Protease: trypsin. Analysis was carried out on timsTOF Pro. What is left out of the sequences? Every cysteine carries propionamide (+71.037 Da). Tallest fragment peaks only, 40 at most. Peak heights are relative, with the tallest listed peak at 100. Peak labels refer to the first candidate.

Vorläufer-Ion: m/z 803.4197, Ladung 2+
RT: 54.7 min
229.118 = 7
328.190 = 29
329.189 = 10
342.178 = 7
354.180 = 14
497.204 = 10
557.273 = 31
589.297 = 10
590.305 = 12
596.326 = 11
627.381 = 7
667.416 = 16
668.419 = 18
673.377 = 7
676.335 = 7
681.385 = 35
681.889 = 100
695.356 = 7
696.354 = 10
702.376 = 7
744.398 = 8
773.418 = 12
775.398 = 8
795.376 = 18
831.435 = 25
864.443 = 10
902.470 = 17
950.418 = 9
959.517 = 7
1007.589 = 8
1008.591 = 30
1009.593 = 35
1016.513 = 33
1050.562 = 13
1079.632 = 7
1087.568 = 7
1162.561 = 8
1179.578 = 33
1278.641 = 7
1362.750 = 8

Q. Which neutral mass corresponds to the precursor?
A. Computed: 1604.825 Da. Method: (m/z − 1.00728) × 2.

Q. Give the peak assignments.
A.
y_6	744.40
y_7 +S	831.44
y_8 +A	902.47
y_9 +N	1016.51
y_10 +Y	1179.58
y_11 +V	1278.64
b_2 +ID	229.12
b_3 +V	328.19
b_7	775.40
y_10-NH3	1162.56

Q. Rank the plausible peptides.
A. IDVVYNASNNELVR
Match probability: 0.99